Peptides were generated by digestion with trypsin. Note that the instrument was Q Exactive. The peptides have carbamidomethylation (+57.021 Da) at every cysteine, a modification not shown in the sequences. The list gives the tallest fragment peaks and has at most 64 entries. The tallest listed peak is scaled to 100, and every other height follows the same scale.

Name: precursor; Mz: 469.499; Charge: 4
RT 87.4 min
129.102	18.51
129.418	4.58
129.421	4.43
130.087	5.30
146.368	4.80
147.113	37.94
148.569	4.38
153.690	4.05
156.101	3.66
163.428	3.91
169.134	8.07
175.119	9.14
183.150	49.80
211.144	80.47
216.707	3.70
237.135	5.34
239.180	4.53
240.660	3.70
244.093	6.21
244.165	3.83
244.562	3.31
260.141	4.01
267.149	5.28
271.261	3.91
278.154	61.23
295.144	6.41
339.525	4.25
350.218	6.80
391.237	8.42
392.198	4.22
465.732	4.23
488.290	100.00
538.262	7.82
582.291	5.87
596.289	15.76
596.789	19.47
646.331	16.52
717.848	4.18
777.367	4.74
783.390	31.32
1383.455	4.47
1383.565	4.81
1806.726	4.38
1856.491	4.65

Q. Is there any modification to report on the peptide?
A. None to report.

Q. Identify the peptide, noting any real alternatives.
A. DRFGGLHFFNPVPLMK 0.99

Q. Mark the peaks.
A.
147.113 y1
278.154 y2
391.237 y3
488.290 y4
646.331 b6
783.390 b7
392.198 b7^2
465.732 b8^2
596.289 b10^2
129.102 y1-H2O
130.087 y1-NH3
260.141 y2-H2O
183.150 PL-CO internal
211.144 PL internal
267.149 FF-CO internal
295.144 FF internal
596.789 b10^2 M+1

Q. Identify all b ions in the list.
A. b6, b7, b8 and b10.

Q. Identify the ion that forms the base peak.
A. The identity of the m/z 488.290 peak is y4: the last 4 residues (PLMK), charge 1+.